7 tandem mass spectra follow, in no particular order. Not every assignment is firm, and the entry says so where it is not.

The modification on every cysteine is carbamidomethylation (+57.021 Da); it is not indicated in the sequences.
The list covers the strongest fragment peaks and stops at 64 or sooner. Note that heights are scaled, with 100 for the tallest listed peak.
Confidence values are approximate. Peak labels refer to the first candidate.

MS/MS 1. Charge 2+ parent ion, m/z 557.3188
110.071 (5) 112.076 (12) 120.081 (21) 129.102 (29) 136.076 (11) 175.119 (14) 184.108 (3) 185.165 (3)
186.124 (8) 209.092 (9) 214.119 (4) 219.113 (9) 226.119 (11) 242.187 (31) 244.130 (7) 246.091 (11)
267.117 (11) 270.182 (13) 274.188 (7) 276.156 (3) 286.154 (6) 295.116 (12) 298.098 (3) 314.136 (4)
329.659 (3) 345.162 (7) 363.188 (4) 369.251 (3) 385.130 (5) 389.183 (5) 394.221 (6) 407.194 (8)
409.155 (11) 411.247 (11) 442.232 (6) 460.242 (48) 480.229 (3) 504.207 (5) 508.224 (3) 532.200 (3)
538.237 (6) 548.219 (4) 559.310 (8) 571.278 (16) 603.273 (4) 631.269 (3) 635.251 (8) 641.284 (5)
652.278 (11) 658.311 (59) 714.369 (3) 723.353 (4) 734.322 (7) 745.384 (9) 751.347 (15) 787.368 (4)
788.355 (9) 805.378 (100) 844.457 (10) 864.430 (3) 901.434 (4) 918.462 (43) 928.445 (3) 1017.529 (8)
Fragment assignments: 276.156 y2+ +EK, 363.188 y3+ +S, 460.242 y4+ +P, 559.310 y5+ +V, 745.384 y6+ +W, 844.457 y7+ +V, 270.182 b2+ +K[Formyl]L, 369.251 b3+ +V, 442.232 y4-H2O+, 129.102 a1+, 242.187 a2+, 314.136 PSE internal
Likeliest peptide: K[Formyl]LVWVPSEK
Posterior probability: 90%

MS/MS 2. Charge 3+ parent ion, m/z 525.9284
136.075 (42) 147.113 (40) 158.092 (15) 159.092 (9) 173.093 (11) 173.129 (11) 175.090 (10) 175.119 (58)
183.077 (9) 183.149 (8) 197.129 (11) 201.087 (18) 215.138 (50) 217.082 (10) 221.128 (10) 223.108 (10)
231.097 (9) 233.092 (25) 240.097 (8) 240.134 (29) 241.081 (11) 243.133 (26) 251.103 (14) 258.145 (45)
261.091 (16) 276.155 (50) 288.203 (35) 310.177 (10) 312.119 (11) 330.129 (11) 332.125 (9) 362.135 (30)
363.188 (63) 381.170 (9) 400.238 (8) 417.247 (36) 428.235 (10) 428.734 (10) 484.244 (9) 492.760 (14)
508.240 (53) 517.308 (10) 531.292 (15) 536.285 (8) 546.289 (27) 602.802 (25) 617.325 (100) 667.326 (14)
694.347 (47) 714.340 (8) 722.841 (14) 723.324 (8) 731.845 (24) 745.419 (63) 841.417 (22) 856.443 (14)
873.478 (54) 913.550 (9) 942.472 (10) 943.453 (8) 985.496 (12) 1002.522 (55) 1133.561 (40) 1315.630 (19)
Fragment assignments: 175.119 y1+ +R, 417.247 y3+ +LE, 546.289 y4+ +E, 617.325 y5+ +A, 745.419 y6+ +K, 873.478 y7+ +Q, 1002.522 y8+ +E, 1133.561 y9+ +M, 602.802 y10++ +A, 667.326 y11++ +E, 731.845 y12++ +E, 243.133 b2+ +LE, 158.092 y1-NH3+, 428.235 y7-H2O++, 428.734 y7-NH3++, 985.496 y8-NH3+, 492.760 y8-H2O++, 1315.630 y11-H2O+, 722.841 y12-H2O++, 215.138 a2+, 173.093 EA-CO internal, 183.077 EA-H2O internal, 201.087 EA internal, 261.091 ME internal, 312.119 EEA-H2O internal, 330.129 EEA internal, 332.125 EAM internal
Likeliest peptide: LEEAMEQKAELER
Posterior probability: 99%

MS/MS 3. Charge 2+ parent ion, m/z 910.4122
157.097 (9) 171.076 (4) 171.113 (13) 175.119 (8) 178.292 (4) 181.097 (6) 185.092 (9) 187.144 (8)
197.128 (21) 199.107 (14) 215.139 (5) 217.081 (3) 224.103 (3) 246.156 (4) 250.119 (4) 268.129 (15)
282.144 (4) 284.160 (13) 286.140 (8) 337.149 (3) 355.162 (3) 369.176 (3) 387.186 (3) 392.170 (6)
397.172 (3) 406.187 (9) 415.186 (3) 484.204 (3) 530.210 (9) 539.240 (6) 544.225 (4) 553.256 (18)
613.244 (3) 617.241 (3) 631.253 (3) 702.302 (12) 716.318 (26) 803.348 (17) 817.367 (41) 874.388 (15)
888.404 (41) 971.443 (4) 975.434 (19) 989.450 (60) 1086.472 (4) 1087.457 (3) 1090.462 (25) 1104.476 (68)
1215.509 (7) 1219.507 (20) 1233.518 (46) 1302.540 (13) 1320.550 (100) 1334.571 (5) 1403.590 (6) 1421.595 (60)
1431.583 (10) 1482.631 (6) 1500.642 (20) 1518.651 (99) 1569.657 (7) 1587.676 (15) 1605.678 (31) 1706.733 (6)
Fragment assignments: 175.119 y1+ +R, 246.156 y2+ +A, 406.187 y3+ +C, 1104.476 y9+, 1233.518 y10+ +E, 1320.550 y11+ +S, 1421.595 y12+ +T, 1518.651 y13+ +P, 1605.678 y14+ +S, 803.348 y14++, 1706.733 y15+ +T, 215.139 b2+ +LT, 989.450 b10+, 1086.472 y9-H2O+, 1087.457 y9-NH3+, 544.225 y9-NH3++, 1215.509 y10-H2O+, 1302.540 y11-H2O+, 1403.590 y12-H2O+, 702.302 y12-H2O++, 1500.642 y13-H2O+, 1587.676 y14-H2O+, 197.128 b2-H2O+, 284.160 b3-H2O+, 187.144 a2+, 157.097 SP-CO internal, 171.113 AV internal, 181.097 PT-H2O internal, 185.092 SP internal, 199.107 PT internal, 217.081 SE internal, 268.129 TSP-H2O internal, 286.140 TSP internal, 387.186 TSPT internal, 530.210 PTSED internal, 617.241 PTSEDS internal
Likeliest peptide: LTSPTSEDSAVYYCAR
Posterior probability: 70%

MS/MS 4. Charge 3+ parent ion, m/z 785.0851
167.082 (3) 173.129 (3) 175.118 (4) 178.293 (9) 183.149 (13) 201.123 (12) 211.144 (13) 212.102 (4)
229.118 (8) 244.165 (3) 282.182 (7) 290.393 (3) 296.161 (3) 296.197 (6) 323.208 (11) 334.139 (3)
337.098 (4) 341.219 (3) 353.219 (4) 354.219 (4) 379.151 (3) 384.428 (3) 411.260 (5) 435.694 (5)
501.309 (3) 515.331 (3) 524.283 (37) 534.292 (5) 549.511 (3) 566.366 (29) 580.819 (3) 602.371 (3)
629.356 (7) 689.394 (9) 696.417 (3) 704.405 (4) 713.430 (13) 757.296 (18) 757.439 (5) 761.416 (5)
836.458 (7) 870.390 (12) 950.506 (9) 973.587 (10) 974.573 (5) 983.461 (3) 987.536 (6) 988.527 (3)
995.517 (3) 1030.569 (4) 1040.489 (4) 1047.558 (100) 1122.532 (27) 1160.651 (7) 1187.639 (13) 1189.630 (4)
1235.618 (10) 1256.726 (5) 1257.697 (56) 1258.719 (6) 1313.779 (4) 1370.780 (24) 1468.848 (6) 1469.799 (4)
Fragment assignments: 244.165 y2+ +PK, 566.366 y5+ +PPK, 713.430 y6+ +F, 973.587 y8+ +FI, 1256.726 y11+ +PSV, 1313.779 y12+ +G, 1370.780 y13+ +G, 757.296 b8+, 870.390 b9+ +I, 983.461 b10+ +L, 1040.489 b11+ +G, 696.417 y6-NH3+, 212.102 GGP internal, 323.208 PPK internal, 341.219 NIL internal
Likeliest peptide: GSSCPPGNILGGPSVFIFPPKPK
Posterior probability: 85%

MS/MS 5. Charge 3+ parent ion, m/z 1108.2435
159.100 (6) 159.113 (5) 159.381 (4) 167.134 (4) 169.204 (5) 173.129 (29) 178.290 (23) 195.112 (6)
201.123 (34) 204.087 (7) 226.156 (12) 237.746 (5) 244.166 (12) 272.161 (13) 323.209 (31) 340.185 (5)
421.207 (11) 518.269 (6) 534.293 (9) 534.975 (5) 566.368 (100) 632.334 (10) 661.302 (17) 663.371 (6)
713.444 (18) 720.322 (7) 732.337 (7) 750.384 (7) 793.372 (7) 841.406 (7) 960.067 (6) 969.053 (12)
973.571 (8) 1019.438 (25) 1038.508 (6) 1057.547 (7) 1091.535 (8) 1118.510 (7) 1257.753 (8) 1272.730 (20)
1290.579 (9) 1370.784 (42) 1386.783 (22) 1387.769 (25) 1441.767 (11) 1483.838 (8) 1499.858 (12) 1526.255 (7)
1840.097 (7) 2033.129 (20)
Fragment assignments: 244.166 y2+ +PK, 566.368 y5+ +PPK, 713.444 y6+ +F, 973.571 y8+ +FI, 1272.730 y11+ +P[Oxidation]SV, 1386.783 y13+ +GG, 1499.858 y14+ +L, 2033.129 y19+, 201.123 b2+ +TV, 272.161 b3+ +A, 1290.579 b12+, 226.156 y2-H2O+, 173.129 a2+, 195.112 PP internal, 323.209 PPK internal, 340.185 PEL internal, 421.207 PPPE internal, 534.293 PPPEL internal, 661.302 PSTCSK internal
Likeliest peptide: TVAPSTCSKPTCPPPELLGGP[Oxidation]SVFIFPPKPK
Posterior probability: 35%

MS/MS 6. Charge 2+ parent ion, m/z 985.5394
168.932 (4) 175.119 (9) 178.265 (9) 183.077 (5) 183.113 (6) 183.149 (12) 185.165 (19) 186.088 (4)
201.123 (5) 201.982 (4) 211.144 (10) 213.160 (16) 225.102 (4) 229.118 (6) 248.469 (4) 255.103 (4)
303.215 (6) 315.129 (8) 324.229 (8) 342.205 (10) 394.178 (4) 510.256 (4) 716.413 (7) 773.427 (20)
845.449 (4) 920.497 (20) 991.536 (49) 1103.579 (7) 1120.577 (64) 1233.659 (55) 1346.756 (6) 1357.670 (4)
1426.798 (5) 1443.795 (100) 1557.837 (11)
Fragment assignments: 175.119 y1+ +R, 716.413 y6+, 773.427 y7+ +G, 920.497 y8+ +F, 991.536 y9+ +A, 1120.577 y10+ +E, 1233.659 y11+ +L, 1346.756 y12+ +L, 1443.795 y13+ +P, 1557.837 y14+ +N, 213.160 b2+ +IV, 342.205 b3+ +E, 510.256 b5-NH3+, 185.165 a2+, 183.113 TV-H2O internal, 183.149 PL-CO internal, 186.088 AN internal, 201.123 TV internal, 211.144 PL internal, 229.118 VE internal, 315.129 EAN internal, 324.229 PLL internal
Likeliest peptide: IVEANPLLEAFGNAK[Formyl]TVR
Posterior probability: 85%

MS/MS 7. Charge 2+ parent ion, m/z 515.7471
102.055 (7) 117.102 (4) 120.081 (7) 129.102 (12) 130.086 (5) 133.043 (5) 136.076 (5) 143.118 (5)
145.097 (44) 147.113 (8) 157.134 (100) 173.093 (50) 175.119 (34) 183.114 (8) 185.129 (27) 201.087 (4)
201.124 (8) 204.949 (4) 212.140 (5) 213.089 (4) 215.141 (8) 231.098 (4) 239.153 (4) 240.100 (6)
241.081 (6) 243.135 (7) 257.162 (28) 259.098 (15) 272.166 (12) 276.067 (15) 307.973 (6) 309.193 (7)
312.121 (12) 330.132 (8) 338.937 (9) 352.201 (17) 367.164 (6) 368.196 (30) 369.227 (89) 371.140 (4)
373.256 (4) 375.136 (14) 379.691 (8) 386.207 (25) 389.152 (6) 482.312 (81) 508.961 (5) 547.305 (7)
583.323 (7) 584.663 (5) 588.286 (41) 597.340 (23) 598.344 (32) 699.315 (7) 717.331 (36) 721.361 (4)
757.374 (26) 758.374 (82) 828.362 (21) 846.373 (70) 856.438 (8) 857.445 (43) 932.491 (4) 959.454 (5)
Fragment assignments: 147.113 y1+ +K, 386.207 y3+ +E[Dehydrated]Q, 588.286 y5+ +AM, 717.331 y6+ +E, 846.373 y7+ +E, 959.454 y8+ +L, 185.129 b2+ +AL, 129.102 y1-H2O+, 130.086 y1-NH3+, 257.162 y2-H2O+, 368.196 y3-H2O+, 699.315 y6-H2O+, 828.362 y7-H2O+, 157.134 a2+, 312.121 EEA-H2O internal, 330.132 EEA internal, 371.140 ME[Dehydrated]Q internal, 102.055 imm E
Likeliest peptide: ALEEAME[Dehydrated]QK
Posterior probability: 50%

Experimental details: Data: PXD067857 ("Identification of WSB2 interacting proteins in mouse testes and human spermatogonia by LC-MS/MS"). The study covers Homo sapiens and Mus musculus. Anti-WSB2 or IgG immunoprecipitation with Protein A Dynabeads, SDS elution, SDS-PAGE, in-gel reduction, alkylation and trypsin digestion, C18 StageTip cleanup; Orbitrap Fusion Lumos HCD, label-free quantification. The peptides come from proteins digested with trypsin. Spectra from Orbitrap Fusion Lumos. Fragment m/z values are singly charged equivalents where a charge could be assigned, and as recorded otherwise.